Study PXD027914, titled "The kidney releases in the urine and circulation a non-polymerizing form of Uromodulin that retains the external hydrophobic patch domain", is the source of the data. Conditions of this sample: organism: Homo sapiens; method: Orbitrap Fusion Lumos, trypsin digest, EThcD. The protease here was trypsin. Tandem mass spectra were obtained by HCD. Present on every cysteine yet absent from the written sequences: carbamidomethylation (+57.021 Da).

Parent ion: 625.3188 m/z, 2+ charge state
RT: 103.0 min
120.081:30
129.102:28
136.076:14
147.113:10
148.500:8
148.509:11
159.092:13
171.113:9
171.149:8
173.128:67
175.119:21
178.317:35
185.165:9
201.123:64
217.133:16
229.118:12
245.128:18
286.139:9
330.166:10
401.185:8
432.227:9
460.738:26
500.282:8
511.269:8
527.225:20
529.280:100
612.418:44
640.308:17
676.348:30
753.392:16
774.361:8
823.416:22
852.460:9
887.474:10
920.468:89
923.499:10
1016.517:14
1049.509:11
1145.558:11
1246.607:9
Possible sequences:
1) SLEPFFPPGMK	confident
Modifications: none
Elemental formula: C60H88N12O15S
Mass error: +1.4 ppm
Matched intensity: 62%
Cleavages seen: 7 of 10
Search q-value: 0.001
Measured neutral mass: 1248.623 Da
Stretches of unproven order: S1-L2, P8-M10
Peak assignments: 120.081 -> immonium F | 129.102 -> y1-H2O+ | 147.113 -> y1+ | 173.128 -> a2+ | 201.123 -> b2+ | 217.133 -> internal PF-CO | 245.128 -> internal PF | 330.166 -> b3+ | 432.227 -> y4+ | 460.738 -> y8++ | 529.280 -> y5+ | 676.348 -> y6+ | 823.416 -> y7+ | 920.468 -> y8+ | 1049.509 -> y9+ | 1145.558 -> y10-NH3+